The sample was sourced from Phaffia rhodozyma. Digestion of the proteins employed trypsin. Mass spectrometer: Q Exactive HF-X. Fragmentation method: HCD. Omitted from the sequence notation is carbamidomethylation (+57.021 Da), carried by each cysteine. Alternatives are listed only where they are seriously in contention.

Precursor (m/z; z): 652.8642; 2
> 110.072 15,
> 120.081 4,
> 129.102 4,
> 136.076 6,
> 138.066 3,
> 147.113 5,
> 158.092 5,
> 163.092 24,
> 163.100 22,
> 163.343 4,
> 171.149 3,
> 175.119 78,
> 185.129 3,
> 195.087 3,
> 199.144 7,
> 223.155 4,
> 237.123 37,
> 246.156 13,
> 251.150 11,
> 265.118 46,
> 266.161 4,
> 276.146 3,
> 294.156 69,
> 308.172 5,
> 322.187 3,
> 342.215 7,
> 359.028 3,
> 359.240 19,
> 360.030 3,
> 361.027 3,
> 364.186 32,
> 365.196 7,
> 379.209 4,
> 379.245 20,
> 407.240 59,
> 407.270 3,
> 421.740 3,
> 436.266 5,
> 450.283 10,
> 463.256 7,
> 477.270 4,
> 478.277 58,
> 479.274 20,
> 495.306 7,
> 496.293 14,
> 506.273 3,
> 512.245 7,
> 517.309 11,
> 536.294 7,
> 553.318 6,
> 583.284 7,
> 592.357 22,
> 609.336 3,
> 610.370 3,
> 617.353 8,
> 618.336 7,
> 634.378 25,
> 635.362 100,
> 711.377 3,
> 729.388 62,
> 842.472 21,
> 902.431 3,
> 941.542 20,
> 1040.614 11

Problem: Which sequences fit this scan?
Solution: TYVVLPDGK(gg)AK (99%)

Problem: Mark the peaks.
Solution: 129.102: y1-H2O, 136.076: Y immonium, 147.113: y1, 237.123: a2, 265.118: b2, 364.186: b3, 365.196: y6(2+), 421.740: y7(2+), 463.256: b4, 512.245: internal PDGK(gg), 517.309: y4, 583.284: internal PDGK(gg)A, 711.377: y6-H2O, 729.388: y6, 842.472: y7, 941.542: y8, 1040.614: y9

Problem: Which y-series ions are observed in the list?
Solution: y1, y4, y6, y7, y8 and y9.

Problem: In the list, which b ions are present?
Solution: b2, b3 and b4.